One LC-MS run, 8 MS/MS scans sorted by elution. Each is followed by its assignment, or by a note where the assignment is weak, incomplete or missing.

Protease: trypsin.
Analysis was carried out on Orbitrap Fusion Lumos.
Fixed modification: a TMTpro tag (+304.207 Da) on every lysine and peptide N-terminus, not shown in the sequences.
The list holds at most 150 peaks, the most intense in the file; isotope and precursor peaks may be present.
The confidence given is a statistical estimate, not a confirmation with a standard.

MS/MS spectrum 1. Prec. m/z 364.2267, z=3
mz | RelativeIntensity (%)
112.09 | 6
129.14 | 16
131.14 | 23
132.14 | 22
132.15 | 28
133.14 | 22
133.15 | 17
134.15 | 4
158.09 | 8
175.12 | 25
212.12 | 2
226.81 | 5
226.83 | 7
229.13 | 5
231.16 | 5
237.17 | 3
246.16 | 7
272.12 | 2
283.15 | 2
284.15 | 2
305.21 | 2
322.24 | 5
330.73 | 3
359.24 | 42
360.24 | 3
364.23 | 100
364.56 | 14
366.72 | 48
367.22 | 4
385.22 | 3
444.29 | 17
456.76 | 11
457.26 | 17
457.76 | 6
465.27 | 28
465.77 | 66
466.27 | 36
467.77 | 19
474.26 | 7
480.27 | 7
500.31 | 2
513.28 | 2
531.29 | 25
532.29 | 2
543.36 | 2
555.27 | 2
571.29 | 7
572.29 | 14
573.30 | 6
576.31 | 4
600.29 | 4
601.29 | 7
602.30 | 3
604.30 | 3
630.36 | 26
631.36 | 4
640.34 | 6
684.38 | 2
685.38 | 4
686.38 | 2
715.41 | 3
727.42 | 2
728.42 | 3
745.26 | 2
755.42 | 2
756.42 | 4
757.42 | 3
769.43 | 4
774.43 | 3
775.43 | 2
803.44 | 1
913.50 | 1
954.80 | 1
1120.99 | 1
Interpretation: RVGDLAR
Probability correct: 99%
Peak labels:
imm(R-17) 112.09
tag reporter 129.14
tag reporter 131.14
tag reporter 132.14
tag reporter 132.15
tag reporter 133.14
tag reporter 133.15
tag reporter 134.15
y1-17 158.09
y1 175.12
y2-17 229.13
b1(2+) 231.16
y2 246.16
internal VGD 272.12
cleaved tag 305.21
y3 359.24
y3+i 360.24
precursor(3+) 364.23
precursor(3+)+i 364.56
b4(2+) 366.72
b4(2+)+i 367.22
y4 474.26
y5-18 513.28
y5 531.29
y5+i 532.29
b2-17 543.36
y6 630.36
y6+i 631.36
b4-17 715.41

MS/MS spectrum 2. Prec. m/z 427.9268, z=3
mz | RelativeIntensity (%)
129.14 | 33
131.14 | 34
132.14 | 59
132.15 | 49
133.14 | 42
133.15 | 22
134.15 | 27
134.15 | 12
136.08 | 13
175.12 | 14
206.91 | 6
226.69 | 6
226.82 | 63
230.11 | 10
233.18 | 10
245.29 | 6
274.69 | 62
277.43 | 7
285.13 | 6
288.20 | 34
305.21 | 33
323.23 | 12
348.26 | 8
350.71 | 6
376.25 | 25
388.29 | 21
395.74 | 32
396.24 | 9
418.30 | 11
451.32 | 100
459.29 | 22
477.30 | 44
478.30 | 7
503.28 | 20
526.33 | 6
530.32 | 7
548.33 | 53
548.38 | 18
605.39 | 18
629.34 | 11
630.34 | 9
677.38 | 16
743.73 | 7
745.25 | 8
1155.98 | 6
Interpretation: ATAEGPK
Probability correct: 99%
Peak labels:
tag reporter 129.14
tag reporter 131.14
tag reporter 132.14
tag reporter 132.15
tag reporter 133.14
tag reporter 133.15
tag reporter 134.15
tag reporter 134.15
y2(2+) 274.69
cleaved tag 305.21
a1 348.26
b1 376.25
y1 451.32
b2-18 459.29
b2 477.30
b2+i 478.30
b3-18 530.32
b3 548.33
y2 548.38
y3 605.39
b4 677.38

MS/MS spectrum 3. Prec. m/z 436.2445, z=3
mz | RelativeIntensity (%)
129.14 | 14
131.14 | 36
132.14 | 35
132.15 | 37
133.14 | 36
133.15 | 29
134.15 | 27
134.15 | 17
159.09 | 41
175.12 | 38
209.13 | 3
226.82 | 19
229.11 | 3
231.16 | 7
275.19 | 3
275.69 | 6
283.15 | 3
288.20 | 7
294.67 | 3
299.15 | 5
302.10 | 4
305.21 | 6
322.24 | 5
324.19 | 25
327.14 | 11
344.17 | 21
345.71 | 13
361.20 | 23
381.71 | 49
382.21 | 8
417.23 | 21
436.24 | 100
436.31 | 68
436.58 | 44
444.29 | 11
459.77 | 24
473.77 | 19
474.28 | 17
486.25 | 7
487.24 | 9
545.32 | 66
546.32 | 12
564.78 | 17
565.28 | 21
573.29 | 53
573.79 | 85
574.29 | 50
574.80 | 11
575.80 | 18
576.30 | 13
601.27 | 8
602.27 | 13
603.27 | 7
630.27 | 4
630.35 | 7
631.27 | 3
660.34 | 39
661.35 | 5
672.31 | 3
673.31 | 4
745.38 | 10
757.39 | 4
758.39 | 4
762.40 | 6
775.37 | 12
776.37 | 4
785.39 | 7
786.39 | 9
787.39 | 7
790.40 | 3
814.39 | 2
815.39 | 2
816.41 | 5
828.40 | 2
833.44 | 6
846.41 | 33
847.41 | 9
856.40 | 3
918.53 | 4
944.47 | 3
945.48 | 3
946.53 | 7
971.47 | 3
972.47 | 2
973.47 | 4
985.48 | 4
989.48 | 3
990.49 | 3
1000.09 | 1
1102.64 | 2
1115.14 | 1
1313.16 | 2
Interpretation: RADDALWR
Probability correct: 99%
Peak labels:
tag reporter 129.14
tag reporter 131.14
tag reporter 132.14
tag reporter 132.15
tag reporter 133.14
tag reporter 133.15
tag reporter 134.15
tag reporter 134.15
imm(W) 159.09
y1 175.12
b1(2+) 231.16
internal ADD 302.10
cleaved tag 305.21
b3(2+) 324.19
y2-17 344.17
y2 361.20
b4(2+) 381.71
b4(2+)+i 382.21
b5(2+) 417.23
precursor(3+) 436.24
precursor(3+)+i 436.58
b6(2+) 473.77
y3 474.28
y4 545.32
y4+i 546.32
b3-17 630.35
y5 660.34
y5+i 661.35
b4-17 745.38
b4 762.40
y6 775.37
y6+i 776.37
b5-17 816.41
y7-18 828.40
b5 833.44
y7 846.41
y7+i 847.41
a6 918.53
b6 946.53

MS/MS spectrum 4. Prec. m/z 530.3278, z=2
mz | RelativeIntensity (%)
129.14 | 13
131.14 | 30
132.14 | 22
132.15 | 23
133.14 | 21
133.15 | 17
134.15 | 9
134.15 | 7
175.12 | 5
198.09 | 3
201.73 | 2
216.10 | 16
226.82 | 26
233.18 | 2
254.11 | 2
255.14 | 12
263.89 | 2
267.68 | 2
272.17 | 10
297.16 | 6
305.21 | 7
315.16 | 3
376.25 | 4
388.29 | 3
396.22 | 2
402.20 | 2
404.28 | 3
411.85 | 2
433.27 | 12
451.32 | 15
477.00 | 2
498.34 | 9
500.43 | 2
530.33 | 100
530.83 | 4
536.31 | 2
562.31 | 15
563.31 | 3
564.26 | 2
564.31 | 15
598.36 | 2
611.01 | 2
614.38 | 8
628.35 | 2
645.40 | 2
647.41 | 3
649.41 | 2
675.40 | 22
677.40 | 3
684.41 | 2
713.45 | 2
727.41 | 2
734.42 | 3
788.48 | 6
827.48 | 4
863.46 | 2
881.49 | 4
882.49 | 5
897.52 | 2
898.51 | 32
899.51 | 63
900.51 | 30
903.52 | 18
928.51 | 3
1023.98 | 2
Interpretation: AGEIIPR
Probability correct: 80%
Alternative assignments: something else (confidence 20%)
Peak labels:
tag reporter 129.14
tag reporter 131.14
tag reporter 132.14
tag reporter 132.15
tag reporter 133.14
tag reporter 133.15
tag reporter 134.15
tag reporter 134.15
y1 175.12
y2-17 255.14
y2 272.17
cleaved tag 305.21
b1 376.25
b2 433.27
y4 498.34
precursor(2+) 530.33
precursor(2+)+i 530.83
b3 562.31
b3+i 563.31
a4 647.41
b4 675.40
y6 684.41
b5 788.48

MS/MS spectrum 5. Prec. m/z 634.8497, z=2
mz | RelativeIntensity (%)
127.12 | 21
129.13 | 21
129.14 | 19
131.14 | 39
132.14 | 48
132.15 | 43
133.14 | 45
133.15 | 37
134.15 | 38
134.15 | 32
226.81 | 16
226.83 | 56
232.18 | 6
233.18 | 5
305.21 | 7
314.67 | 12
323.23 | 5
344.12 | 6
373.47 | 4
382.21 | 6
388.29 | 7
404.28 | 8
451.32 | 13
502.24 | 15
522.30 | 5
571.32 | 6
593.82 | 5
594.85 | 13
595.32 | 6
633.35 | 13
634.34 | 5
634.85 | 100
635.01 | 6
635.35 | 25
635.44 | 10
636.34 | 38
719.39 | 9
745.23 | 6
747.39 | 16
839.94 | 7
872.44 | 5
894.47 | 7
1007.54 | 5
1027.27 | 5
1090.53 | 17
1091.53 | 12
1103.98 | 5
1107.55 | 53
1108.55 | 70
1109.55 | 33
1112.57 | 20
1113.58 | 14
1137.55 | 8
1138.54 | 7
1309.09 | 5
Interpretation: VNDNFISR
Probability correct: 75%
Alternative assignments: something else (confidence 25%)
Peak labels:
tag reporter 127.12
tag reporter 129.13
tag reporter 129.14
tag reporter 131.14
tag reporter 132.14
tag reporter 132.15
tag reporter 133.14
tag reporter 133.15
tag reporter 134.15
tag reporter 134.15
cleaved tag 305.21
b1 404.28
y4 522.30
precursor(2+) 634.85
precursor(2+)+i 635.35
b4 747.39
b5 894.47
b6 1007.54

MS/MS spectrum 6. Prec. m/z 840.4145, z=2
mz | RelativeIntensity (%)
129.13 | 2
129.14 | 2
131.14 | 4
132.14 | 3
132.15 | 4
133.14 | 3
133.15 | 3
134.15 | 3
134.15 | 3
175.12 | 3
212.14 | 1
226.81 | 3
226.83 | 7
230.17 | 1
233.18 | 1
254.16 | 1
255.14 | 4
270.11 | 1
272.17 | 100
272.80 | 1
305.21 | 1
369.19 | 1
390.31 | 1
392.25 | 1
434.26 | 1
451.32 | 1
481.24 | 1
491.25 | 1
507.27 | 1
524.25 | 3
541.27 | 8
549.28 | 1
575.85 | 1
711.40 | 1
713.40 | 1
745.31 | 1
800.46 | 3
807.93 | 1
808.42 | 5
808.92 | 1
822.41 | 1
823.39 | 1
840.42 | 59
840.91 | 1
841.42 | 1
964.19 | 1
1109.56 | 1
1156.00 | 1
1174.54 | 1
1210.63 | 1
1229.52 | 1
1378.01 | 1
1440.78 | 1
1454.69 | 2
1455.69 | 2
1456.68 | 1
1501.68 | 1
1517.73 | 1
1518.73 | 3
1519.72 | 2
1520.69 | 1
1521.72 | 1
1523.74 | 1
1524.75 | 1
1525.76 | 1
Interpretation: SDWM(ox)EMEK
Probability correct: 85%
Alternative assignments: something else (confidence 15%)
Peak labels:
tag reporter 129.13
tag reporter 129.14
tag reporter 131.14
tag reporter 132.14
tag reporter 132.15
tag reporter 133.14
tag reporter 133.15
tag reporter 134.15
tag reporter 134.15
cleaved tag 305.21
b1 392.25
y1 451.32
b2 507.27
y3 711.40
precursor-64(2+) 808.42
precursor-64(2+)+i 808.92
precursor(2+) 840.42
y6-64 1109.56
b7 1229.52

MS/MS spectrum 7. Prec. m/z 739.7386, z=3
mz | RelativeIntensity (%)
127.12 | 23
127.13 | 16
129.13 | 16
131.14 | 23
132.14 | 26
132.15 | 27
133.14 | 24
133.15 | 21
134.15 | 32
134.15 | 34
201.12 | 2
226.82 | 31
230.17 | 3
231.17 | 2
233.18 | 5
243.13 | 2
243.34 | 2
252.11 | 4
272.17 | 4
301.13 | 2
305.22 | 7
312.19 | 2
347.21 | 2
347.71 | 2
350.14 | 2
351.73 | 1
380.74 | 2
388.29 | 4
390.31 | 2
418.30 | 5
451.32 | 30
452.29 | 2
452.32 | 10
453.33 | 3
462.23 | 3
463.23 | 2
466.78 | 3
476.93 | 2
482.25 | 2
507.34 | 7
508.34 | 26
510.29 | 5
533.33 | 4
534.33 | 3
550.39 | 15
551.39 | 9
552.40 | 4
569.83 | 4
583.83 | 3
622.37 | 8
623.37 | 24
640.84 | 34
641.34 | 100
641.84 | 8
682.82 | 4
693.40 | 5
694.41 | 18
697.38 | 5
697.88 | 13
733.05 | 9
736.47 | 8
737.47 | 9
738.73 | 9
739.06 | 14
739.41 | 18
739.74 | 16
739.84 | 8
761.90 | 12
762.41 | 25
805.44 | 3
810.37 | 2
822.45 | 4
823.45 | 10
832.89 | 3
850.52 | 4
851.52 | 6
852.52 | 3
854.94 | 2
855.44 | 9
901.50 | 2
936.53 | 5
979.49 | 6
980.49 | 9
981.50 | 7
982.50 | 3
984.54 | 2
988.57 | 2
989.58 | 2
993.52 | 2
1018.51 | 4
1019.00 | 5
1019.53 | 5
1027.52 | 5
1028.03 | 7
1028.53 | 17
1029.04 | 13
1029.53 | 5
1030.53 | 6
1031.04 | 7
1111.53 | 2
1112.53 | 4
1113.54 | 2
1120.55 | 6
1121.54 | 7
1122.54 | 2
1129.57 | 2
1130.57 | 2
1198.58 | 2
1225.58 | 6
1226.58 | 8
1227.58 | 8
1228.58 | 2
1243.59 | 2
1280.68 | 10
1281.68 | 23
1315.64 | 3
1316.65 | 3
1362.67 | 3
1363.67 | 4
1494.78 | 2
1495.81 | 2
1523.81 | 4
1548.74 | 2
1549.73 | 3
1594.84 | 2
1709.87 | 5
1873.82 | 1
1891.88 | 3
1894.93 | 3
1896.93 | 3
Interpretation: LRGETASFDIEANGK selected as M+1
Probability correct: 90%
Peak labels:
tag reporter 127.12
tag reporter 127.13
tag reporter 129.13
tag reporter 131.14
tag reporter 132.14
tag reporter 132.15
tag reporter 133.14
tag reporter 133.15
tag reporter 134.15
tag reporter 134.15
cleaved tag 305.22
internal SFD 350.14
b4(2+) 380.74
a1 390.31
b1 418.30
y1 451.32
y1+i 452.32
y1+2i 453.33
b6(2+) 466.78
y2 508.34
b7(2+) 510.29
b8(2+) 583.83
b9(2+) 641.34
b9(2+)+i 641.84
b10(2+) 697.88
precursor(3+) 739.41
b11(2+) 762.41
y5-17 805.44
b13(2+) 854.94
b13(2+)+i 855.44
b9 1281.68
a11 1495.81
b11 1523.81
b12 1594.84

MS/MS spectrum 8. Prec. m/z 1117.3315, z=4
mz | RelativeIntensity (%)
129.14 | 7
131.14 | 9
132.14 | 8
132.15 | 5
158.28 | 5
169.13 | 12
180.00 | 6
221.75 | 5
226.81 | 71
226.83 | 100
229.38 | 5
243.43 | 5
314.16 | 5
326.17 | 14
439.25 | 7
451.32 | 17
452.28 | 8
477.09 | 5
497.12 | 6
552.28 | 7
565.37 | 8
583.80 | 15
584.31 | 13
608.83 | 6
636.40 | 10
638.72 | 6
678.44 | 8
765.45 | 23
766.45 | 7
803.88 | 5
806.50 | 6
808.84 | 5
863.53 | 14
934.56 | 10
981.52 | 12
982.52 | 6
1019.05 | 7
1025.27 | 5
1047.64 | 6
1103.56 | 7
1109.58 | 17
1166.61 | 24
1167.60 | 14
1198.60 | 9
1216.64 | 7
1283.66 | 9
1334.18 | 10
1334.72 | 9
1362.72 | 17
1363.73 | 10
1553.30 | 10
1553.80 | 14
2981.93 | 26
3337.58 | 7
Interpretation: FLAETDQGPVPVEITAVEDDHVVVDGNHMLAGQNLK
Probability correct: 90%
Peak labels:
tag reporter 129.14
tag reporter 131.14
tag reporter 132.14
tag reporter 132.15
internal PVE 326.17
y9(3+) 439.25
y1 451.32
b1 452.28
b2 565.37
b3 636.40
y3 678.44
b4 765.45
b4+i 766.45
y4 806.50
y5 863.53
y6 934.56
b6 981.52
b6+i 982.52
y7 1047.64
b7 1109.58
b8 1166.61
b8+i 1167.60
b22(2+) 1334.18
b10 1362.72
b10+i 1363.73